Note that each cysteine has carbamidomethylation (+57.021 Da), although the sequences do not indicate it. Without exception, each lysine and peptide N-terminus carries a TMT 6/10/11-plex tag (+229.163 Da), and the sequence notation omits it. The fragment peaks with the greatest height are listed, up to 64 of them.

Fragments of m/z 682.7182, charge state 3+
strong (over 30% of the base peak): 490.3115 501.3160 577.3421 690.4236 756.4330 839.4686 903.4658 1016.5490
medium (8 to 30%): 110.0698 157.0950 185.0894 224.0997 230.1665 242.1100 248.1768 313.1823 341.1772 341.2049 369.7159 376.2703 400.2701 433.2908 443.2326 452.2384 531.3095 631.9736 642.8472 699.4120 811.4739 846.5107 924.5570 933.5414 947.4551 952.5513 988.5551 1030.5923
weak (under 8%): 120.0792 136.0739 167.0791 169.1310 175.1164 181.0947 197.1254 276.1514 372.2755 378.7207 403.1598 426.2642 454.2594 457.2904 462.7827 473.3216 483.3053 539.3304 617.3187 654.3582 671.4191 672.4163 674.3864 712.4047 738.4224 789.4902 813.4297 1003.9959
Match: GLTPTGM(ox)LPSGVLSGGK
Conf.: 99%
Modified residues: oxidation on M7; Monoisotopic mass: 2045.1597 Da; Precursor error: -13.1 ppm; Matched intensity: 72%; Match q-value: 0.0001; Taxon: Mus musculus; Order not shown by the fragments: G1-L2, P4-T5
Interpreted peaks:
y1: 376.2703
y2: 433.2908
y3: 490.3115
y4: 577.3421
y5: 690.4236
y6: 789.4902
y7: 846.5107
y8: 933.5414
y9: 1030.5923
b2: 400.2701
b3: 501.3160
b5: 699.4120
b6: 756.4330
b7: 903.4658
b8: 1016.5490
y5-H2O: 672.4163
b3-H2O: 483.3053
b6-H2O: 738.4224
b7-CH4SO: 839.4686
b8-CH4SO: 952.5513
a2: 372.2755
a3: 473.3216
a5: 671.4191
a8: 988.5551
int. GV: 157.0950
int. PS-H2O: 167.0791
int. PS: 185.0894
int. PSG-H2O: 224.0997
int. PSG: 242.1100
int. PSGV: 341.1772
int. PTGM(ox): 403.1598
int. PSGVL: 454.2594
intact tag: 230.1665

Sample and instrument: Material from Mus musculus was analysed. Experimental condition: run type: fraction series; material: striatum; mixed conditions: vehicle + L-dopa and sitagliptin + L-dopa; fraction: fraction 01. Proteolytic enzyme: trypsin. Acquired on Orbitrap Exploris 240 with HCD.